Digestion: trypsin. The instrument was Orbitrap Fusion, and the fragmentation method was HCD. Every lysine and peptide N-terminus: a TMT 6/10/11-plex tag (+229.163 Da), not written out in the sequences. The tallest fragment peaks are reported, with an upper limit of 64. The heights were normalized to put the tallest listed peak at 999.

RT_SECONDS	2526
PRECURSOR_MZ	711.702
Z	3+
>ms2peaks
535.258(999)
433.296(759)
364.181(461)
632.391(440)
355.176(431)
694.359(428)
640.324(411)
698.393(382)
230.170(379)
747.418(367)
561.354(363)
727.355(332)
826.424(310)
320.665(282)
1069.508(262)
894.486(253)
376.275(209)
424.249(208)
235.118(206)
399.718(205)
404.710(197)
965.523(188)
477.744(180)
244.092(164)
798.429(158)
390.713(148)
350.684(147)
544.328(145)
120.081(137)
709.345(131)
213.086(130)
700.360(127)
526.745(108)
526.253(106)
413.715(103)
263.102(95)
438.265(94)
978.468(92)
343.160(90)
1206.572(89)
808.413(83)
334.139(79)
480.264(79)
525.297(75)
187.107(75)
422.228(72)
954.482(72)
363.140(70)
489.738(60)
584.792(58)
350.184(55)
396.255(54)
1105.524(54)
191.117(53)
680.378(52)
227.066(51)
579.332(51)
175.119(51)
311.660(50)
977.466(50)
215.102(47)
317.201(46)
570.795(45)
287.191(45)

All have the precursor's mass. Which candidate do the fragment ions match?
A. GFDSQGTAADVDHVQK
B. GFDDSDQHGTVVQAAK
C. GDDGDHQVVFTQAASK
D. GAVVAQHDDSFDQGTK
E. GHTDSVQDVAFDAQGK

E; GHTDSVQDVAFDAQGK. Per candidate, the matched b and y ions number 2 for A, 2 for B, 2 for C, 2 for D and 21 for E.

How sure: 0.99
Fragment annotation: 376.275 = y1, 433.296 = y2, 561.354 = y3, 632.391 = y4, 747.418 = y5, 894.486 = y6, 965.523 = y7, 287.191 = b1, 424.249 = b2, 525.297 = b3, 640.324 = b4, 320.665 = b4++, 727.355 = b5, 364.181 = b5++, 826.424 = b6, 413.715 = b6++, 954.482 = b7, 477.744 = b7++, 1069.508 = b8, 535.258 = b8++, 584.792 = b9++, 544.328 = y3-NH3, 311.660 = b4-H2O++, 709.345 = b5-H2O, 355.176 = b5-H2O++, 808.413 = b6-H2O, 404.710 = b6-H2O++, 526.253 = b8-H2O++, 526.745 = b8-NH3++, 396.255 = a2, 798.429 = a6, 187.107 = int SV, 215.102 = int DV, 244.092 = int QD, 263.102 = int FD, 334.139 = int AFD, 343.160 = int VQD, 120.081 = Imm-F, 230.170 = cleaved tag